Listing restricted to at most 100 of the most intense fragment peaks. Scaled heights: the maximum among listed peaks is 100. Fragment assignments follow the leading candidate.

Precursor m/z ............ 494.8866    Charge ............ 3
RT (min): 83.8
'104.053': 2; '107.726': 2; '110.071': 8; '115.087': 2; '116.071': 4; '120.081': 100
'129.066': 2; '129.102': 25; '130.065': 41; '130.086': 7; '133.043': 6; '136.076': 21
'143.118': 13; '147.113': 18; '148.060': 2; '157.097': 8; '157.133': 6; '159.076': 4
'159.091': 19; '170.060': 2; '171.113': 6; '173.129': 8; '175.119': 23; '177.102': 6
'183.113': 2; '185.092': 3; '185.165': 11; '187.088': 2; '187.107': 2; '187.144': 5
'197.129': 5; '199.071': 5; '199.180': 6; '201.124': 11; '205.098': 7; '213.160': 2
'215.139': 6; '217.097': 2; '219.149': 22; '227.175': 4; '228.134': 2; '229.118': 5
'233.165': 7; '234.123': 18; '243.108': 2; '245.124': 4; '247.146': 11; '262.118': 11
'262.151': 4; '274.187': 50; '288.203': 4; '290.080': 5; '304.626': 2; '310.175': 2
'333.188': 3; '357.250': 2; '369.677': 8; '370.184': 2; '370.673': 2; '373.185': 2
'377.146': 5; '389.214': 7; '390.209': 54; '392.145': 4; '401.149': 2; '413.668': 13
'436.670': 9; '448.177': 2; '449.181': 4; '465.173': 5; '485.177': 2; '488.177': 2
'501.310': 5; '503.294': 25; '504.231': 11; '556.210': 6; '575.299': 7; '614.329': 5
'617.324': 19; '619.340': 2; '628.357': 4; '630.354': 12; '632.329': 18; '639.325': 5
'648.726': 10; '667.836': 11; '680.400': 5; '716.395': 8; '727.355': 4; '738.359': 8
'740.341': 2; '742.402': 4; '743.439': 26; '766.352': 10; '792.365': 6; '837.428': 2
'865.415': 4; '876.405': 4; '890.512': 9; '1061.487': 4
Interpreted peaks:
| m/z | ion |
|---|---|
| 175.119 | y(1) +R |
| 262.151 | y(2) +S |
| 333.188 | y(3) +A |
| 390.209 | y(4) +G |
| 503.294 | y(5) +I |
| 792.365 | y(7) +C(+57.02)E |
| 262.118 | b(2) +NF |
| 377.146 | b(3) +D |
| 245.124 | y(2)-NH3 |
| 373.185 | y(4)-NH3 |
| 614.329 | y(6)-H2O |
| 488.177 | b(5)-NH3 |
| 234.123 | a(2) |
| 120.081 | Imm-F |
| 133.043 | Imm-C(cam) |
| 159.091 | Imm-W |
Ranked matches:
#1 NFDAGWC(+57.02)EIGASR (99%)
Modified residues: carbamidomethylation on C7
Elemental formula: C63H91N19O21S
Theoretical neutral mass: 1481.6358 Da
Intensity explained: 31%
Measured neutral mass: 1481.638 Da
Residues whose order the peaks leave open: N1-F2, A4-W6, C7-E8

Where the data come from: The digest was prepared with trypsin.